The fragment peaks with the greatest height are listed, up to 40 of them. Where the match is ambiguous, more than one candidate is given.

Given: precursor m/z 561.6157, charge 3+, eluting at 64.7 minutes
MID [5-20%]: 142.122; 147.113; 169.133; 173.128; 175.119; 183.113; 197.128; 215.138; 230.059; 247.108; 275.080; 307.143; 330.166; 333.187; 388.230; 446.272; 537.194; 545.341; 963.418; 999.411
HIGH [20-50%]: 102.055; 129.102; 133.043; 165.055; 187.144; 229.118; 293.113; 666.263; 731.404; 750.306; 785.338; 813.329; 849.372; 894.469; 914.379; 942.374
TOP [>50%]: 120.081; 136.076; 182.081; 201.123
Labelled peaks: imm E = 102.055; imm F = 120.081; y1-18 = 129.102; imm C(cam) = 133.043; y1 = 147.113; a2 = 187.144; b2-18 = 197.128; b2 = 215.138; y2 = 307.143; b3 = 330.166; y8 = 999.411
Peptide candidates: {"ITDIIKEEEASFC(+57.02)K": 0.90}
Mods: carbamidomethylation on C13; Molecular formula: C73H119N17O26S; Calculated monoisotopic mass: 1681.8233 Da; Mass error: +1.2 ppm; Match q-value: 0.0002; Observed mass: 1681.825 Da; Order not shown by the fragments: I1-T2, I4-K6, E7-F12

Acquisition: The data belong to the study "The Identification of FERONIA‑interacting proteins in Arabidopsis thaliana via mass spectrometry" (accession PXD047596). The sample analysed here came from Arabidopsis thaliana. Proteins were subjected to digestion with trypsin. Instrument and fragmentation method: Q Exactive HF-X, HCD.